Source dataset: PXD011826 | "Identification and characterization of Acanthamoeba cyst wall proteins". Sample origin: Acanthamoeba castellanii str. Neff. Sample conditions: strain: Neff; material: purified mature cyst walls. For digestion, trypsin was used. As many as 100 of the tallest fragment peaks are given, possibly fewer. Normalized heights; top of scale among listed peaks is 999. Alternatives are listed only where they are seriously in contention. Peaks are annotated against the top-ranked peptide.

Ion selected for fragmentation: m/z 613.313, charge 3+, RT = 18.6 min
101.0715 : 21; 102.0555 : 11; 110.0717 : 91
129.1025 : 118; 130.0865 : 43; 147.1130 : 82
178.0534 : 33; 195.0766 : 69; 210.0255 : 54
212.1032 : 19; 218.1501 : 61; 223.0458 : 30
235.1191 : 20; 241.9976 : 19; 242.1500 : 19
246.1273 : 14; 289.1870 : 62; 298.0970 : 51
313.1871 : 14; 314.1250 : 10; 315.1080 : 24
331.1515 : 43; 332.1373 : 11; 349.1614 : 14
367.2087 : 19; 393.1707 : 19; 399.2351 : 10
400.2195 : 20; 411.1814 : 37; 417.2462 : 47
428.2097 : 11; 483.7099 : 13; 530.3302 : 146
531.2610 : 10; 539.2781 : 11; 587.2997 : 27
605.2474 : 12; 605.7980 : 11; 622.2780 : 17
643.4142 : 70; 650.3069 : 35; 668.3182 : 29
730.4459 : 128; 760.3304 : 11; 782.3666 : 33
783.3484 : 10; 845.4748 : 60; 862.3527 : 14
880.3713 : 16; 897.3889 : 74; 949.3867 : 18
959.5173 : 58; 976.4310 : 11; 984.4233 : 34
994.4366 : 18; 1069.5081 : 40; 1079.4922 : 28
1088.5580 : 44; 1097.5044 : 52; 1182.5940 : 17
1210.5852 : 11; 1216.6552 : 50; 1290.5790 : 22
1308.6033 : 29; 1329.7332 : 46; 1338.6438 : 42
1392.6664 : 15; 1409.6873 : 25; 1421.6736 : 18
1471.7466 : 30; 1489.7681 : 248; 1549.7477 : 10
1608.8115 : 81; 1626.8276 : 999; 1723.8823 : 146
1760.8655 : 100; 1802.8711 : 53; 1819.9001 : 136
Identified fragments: -
Putative peptide: no peptide assigned
Precursor neutral mass: 1836.917 Da